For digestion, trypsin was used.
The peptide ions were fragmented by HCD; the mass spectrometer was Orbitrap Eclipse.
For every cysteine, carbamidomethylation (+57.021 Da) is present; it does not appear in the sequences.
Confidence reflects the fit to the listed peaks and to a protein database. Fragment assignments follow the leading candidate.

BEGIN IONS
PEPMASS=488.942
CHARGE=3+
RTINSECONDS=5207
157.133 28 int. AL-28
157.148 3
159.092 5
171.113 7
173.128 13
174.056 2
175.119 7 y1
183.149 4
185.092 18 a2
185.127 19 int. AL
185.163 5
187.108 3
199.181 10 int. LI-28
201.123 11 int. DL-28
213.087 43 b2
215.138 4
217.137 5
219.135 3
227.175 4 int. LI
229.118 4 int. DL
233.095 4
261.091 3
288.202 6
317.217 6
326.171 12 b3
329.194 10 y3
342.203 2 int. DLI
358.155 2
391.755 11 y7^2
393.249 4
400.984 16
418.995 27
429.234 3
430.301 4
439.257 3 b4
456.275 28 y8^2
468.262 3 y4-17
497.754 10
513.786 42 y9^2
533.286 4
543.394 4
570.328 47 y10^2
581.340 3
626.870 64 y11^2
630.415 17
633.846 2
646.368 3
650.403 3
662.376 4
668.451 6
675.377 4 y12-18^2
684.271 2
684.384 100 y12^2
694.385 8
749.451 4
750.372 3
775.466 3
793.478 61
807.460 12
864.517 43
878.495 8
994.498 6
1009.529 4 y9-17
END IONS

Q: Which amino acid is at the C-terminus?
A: R, arginine.

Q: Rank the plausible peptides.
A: PDLIDEALLRPGR, confident, 99%